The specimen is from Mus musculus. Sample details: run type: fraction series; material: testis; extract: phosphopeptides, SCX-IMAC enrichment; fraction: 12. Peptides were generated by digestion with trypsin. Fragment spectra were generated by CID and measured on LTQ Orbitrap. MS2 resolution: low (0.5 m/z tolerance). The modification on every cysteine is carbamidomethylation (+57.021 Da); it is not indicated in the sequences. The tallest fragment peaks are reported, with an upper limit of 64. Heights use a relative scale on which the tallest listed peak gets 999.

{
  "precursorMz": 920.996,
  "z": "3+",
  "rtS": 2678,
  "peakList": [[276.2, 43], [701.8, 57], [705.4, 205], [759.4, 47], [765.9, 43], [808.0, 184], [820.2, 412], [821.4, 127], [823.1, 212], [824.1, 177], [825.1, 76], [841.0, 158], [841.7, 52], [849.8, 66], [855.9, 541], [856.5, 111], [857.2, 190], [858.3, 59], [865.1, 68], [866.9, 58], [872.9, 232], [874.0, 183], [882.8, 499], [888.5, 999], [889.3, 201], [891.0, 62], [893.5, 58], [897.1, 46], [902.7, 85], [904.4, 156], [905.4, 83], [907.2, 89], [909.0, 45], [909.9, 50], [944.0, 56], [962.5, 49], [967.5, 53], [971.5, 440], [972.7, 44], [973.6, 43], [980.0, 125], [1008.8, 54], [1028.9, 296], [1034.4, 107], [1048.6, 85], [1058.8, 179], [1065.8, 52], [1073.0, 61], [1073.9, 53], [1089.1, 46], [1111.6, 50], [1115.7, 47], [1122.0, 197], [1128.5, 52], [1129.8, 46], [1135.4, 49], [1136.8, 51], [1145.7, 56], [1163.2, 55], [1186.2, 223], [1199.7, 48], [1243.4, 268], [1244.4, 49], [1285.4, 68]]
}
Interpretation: KVHPFEDS(ph)DS(ph)S(ph)EDEVDWQDTR, 80% or something unlisted, 20%
Precursor neutral mass: 2759.966 Da
Interpreted peaks:
ion	m/z
y2	276.2
y5	705.4
y6	820.2
y6 isotope	821.4
b13 2+	857.2
b14-H3PO4 2+	872.9
precursor-H3PO4 3+	888.5
b15 2+	971.5
b16-H3PO4 2+	980.0
b16 2+	1028.9
y8	1048.6
b17-H3PO4 2+	1073.0
b17 2+	1122.0
b9	1135.4
b18-H3PO4 2+	1136.8
b18 2+	1186.2
b19 2+	1243.4